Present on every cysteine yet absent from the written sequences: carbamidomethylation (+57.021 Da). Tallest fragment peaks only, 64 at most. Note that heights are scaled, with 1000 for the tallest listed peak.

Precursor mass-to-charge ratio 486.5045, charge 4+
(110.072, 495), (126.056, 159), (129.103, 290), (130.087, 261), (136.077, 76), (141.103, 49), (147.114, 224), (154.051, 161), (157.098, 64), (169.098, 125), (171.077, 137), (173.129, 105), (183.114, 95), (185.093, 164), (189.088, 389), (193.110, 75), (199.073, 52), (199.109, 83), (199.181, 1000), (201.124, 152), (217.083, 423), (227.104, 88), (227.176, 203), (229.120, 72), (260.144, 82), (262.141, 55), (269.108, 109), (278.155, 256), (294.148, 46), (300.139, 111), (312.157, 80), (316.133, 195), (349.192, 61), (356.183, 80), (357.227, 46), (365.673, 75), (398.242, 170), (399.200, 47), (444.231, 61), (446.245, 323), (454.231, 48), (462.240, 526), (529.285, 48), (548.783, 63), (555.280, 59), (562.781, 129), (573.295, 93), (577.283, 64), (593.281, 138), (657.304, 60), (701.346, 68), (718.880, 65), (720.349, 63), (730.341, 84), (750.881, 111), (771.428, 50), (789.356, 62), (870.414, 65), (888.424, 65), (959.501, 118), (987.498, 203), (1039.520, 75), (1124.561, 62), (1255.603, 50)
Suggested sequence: ILSEVTRPMSVHM[Oxidation]PAMK
Conf.: probable
Runners-up: ILSEVTRPMSVHMPAM[Oxidation]K (outside chance)
The doubt is over which residue is modified.
Modified residues: oxidation on M13; Error: +2.6 ppm; Matched intensity: 45%; From protein: Cerebral dopamine neurotrophic factor (CDNF, Q49AH0); Protein's organism: Homo sapiens; Order not shown by the fragments: S3-E4, T6-V11
Ion assignments for the first candidate: 110.072 [imm H] | 129.103 [y1-H2O] | 130.087 [y1-NH3] | 147.114 [y1] | 199.181 [a2] | 227.176 [b2] | 260.144 [y2-H2O] | 278.155 [y2] | 300.139 [int(PAM)] | 316.133 [int(PMS)] | 349.192 [y3] | 357.227 [int(VTR)] | 365.673 [y6++] | 446.245 [y4] | 529.285 [y5-CH4SO] | 593.281 [y5] | 701.346 [y12++] | 718.880 [y13-CH4SO++] | 730.341 [y6] | 750.881 [y13++]

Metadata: The sample analysed here came from Homo sapiens. The enzyme used for digestion was trypsin. Fragmentation: HCD.